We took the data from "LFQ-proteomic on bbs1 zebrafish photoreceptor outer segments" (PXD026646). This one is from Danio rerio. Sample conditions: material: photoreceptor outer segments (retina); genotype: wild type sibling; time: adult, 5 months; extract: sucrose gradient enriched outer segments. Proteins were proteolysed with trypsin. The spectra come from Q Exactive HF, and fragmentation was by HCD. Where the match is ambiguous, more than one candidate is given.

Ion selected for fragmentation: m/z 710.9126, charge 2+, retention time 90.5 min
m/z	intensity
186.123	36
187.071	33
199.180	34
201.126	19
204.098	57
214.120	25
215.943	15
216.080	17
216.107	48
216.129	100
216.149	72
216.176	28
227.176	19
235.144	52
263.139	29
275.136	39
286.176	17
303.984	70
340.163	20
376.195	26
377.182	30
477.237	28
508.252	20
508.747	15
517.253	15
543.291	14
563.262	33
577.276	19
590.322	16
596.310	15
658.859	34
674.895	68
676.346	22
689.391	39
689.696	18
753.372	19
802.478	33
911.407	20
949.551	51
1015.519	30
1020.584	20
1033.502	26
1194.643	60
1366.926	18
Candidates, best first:
1. ILSSAFIVLTGSGR (confidence 0.99)
Chemical formula: C64H109N17O19; Calculated mass: 1419.8086 Da; Error: +1.5 ppm; Matched intensity: 23%; Cleavages seen: 8 of 13; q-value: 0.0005; Source protein: Pyruvate kinase PKM isoform X1 (pkma, A0AC58HSQ6); Neutral mass: 1419.811 Da
Ion assignments: 199.18 (a(2)) | 227.18 (b(2)) | 376.20 (y(4)) | 477.24 (y(5)) | 590.32 (y(6)) | 689.39 (y(7)) | 802.48 (y(8)) | 949.55 (y(9)) | 1020.58 (y(10)) | 1194.64 (y(12))